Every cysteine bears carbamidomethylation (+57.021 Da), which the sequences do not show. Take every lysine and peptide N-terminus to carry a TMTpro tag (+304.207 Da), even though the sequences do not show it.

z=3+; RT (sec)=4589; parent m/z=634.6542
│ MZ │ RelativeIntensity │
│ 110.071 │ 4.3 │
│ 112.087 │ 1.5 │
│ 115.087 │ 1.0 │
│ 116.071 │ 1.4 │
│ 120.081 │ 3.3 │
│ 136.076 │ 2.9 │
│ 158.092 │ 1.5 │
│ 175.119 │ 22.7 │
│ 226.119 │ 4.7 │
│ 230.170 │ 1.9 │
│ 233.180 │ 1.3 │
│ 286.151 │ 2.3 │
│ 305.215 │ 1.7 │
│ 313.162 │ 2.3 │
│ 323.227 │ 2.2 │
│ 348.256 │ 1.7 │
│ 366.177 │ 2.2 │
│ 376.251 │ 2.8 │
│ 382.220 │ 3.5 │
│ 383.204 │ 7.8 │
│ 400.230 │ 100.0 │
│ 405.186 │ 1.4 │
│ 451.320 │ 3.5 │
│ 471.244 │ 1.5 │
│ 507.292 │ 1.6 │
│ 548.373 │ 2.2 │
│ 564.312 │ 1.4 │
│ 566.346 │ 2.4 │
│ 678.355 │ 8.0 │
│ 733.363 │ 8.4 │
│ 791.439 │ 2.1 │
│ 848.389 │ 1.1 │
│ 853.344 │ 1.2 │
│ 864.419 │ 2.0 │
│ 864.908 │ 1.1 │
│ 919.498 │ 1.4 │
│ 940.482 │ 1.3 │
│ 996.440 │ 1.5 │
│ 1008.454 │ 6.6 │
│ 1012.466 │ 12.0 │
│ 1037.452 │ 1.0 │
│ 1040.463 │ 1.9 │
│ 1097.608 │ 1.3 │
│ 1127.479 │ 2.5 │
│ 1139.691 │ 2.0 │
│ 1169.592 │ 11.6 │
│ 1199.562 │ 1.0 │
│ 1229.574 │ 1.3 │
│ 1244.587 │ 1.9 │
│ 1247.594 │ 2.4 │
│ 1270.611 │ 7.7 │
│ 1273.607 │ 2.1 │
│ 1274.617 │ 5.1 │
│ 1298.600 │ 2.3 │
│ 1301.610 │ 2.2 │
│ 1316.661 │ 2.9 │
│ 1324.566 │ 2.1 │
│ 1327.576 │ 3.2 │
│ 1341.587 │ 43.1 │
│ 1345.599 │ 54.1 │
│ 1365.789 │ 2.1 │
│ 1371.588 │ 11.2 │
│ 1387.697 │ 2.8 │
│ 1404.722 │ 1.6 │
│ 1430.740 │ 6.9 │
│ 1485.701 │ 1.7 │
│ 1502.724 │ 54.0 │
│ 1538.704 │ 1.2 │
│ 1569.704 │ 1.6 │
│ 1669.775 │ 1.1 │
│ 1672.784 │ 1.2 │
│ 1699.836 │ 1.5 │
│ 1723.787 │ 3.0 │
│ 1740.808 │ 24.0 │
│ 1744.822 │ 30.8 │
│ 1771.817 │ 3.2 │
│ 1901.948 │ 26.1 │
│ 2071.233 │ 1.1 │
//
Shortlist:
1. AMGNLQIDFADPQR with a sodium ion in place of a proton (+21.982 Da) (unlocalised) (prob. 90%)
Source protein: Guanine nucleotide-binding protein G(i) subunit alpha-2 (Gnai2, P04897) | Position in protein: 87-100
Marked peaks: y3 400.23, b11 1502.72, precursor 1901.95, y1 175.12, b8 1169.59, y6 733.36, b4 678.36, y3-NH3 383.20, int PQ 226.12, y3-H2O 382.22, imm(F) 120.08, b9 1316.66, b1 376.25, b10 1387.70, y2-NH3 286.15, b5 791.44, a1 348.26, whole tag 305.22, b11-NH3 1485.70, b2 507.29, imm(R-NH3) 112.09, y1-NH3 158.09, b3 564.31, b6 919.50, y7-NH3 853.34

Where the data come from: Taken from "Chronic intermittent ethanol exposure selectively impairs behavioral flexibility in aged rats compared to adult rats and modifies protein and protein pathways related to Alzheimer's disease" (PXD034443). The sample was taken from Rattus norvegicus. Recorded for this sample: material: hippocampus; time: aged (70 weeks old at start); tmt mix: ethanol gavage and water gavage rats; fraction: 2. The enzyme used for digestion was trypsin. Measured on Q Exactive HF.